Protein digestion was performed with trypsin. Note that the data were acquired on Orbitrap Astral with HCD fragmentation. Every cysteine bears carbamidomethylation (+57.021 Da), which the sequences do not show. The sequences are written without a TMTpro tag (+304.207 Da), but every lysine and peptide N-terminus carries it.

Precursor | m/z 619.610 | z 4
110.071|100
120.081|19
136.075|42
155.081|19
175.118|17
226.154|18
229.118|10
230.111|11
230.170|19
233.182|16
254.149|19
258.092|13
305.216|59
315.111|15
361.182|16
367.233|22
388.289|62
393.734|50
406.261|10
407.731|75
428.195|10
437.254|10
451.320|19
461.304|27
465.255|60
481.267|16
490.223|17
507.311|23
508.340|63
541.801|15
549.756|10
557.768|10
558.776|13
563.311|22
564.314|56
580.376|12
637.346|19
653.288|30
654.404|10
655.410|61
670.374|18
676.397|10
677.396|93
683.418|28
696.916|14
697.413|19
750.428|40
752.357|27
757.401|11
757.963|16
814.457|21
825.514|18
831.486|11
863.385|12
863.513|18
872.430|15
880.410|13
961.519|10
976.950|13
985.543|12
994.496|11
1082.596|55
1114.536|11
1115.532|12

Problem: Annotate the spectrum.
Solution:
110.071	imm(H)
120.081	imm(F)
258.092	internal-PC
305.216	tag ion
315.111	internal-PCG
407.731	b4²⁺
428.195	internal-PCGL
437.254	a1
451.320	y1
481.267	b5²⁺
508.340	y2
541.801	y7²⁺
564.314	b2
580.376	internal-FK
655.410	y3
677.396	b3
697.413	b6²⁺
814.457	b4
825.514	y5
831.486	y9²⁺
961.519	b5
985.543	y6
1082.596	y7

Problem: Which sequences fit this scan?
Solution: {"CVLHFKPCGLFGK": "99%"}

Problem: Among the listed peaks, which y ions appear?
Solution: y1, y2, y3, y5, y6, y7 and y9.

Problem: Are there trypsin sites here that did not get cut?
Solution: No.

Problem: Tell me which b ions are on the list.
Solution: b2, b3, b4, b5 and b6.